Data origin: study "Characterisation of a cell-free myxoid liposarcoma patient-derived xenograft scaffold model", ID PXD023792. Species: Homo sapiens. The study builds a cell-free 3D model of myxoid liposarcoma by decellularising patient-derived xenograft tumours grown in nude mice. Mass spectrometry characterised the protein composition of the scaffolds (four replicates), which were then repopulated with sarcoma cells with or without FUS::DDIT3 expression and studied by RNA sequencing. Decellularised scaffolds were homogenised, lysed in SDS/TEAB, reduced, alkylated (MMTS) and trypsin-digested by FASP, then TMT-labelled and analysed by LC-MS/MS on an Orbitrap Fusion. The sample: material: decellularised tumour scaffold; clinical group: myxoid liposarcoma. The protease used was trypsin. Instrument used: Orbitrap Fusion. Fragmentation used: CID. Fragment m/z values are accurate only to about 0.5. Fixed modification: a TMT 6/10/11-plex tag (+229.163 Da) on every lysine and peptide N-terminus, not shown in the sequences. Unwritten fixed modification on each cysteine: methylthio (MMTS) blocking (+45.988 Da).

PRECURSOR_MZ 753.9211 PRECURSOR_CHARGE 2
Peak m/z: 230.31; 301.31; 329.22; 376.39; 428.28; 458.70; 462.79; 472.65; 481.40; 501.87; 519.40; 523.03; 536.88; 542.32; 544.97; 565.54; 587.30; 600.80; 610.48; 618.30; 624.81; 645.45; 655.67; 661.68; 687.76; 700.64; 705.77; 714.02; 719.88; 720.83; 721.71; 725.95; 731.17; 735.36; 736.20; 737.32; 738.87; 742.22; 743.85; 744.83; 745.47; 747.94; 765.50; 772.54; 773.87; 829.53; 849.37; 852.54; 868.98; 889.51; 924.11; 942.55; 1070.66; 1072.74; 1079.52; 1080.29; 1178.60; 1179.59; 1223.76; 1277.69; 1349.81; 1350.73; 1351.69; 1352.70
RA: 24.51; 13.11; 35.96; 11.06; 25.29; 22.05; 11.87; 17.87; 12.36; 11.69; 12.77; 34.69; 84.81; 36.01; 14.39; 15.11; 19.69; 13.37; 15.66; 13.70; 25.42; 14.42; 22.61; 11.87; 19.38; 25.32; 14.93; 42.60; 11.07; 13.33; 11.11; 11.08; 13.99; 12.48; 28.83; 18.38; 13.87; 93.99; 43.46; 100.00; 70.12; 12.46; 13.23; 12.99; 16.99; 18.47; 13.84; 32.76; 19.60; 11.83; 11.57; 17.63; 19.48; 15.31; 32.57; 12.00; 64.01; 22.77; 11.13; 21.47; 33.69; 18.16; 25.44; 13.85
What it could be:
* VVNISSLQCLR: 0.99
Calculated mass: 1505.8261 Da
From protein: Carbonyl reductase [NADPH] 3 (CBR3, O75828)
Species: Homo sapiens
Order not shown by the fragments: C9-R11
Peak identities: a1 301.31, b1 329.22, b2 428.28, b3 542.32, precursor-H2O^2 744.83, y6 765.50, b6 829.53, y7 852.54, b7 942.55, b8 1070.66, y9 1079.52, y10 1178.60, y10 13C 1179.59